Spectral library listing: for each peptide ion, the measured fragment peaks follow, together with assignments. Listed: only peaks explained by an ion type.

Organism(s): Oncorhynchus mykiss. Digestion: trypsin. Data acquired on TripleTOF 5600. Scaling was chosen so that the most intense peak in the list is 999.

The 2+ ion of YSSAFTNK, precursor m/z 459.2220
(223.106 293) = a_2
(251.102 224) = b_2
(261.159 148) = y_2
(362.201 154) = y_3
(509.277 335) = y_4
(580.313 226) = y_5
(667.345 999) = y_6
(754.377 714) = y_7
Match probability: 99%

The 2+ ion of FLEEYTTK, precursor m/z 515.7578
(230.150 19) = y_2-H2O
(233.166 435) = a_2
(243.135 30) = internal LE
(248.159 60) = y_2
(261.163 157) = b_2
(349.210 102) = y_3
(422.161 27) = internal EEY
(494.263 19) = y_4-H2O
(512.277 89) = y_4
(623.291 41) = y_5-H2O
(641.322 175) = y_5
(752.349 123) = y_6-H2O
(770.358 999) = y_6
(883.438 313) = y_7
Match probability: 99%

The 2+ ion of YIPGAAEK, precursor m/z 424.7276
(249.158 446) = a_2
(277.160 131) = b_2
(286.656 183) = y_6 2+
(347.190 65) = y_3
(475.252 52) = y_5
(572.304 999) = y_6
(685.381 32) = y_7
Match probability: 95%

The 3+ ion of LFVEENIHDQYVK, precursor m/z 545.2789
(233.164 605) = a_2
(246.180 65) = y_2
(253.094 39) = internal HD
(261.160 304) = b_2
(355.123 63) = internal EEN-H2O
(373.134 33) = internal EEN
(409.245 36) = y_3
(472.207 37) = internal VEEN
(520.282 40) = y_4-NH3
(537.303 112) = y_4
(573.283 76) = y_9 2+
(637.802 190) = y_10 2+
(652.333 178) = y_5
(678.333 27) = y_11-H2O 2+
(687.338 999) = y_11 2+
(771.369 24) = y_6-H2O
(789.389 409) = y_6
(902.476 135) = y_7
(1016.502 59) = y_8
(1127.547 55) = y_9-H2O
(1145.555 143) = y_9
(1256.585 91) = y_10-H2O
(1274.596 120) = y_10
(1356.621 31) = y_11-NH3
(1520.735 288) = y_12
Match probability: 99%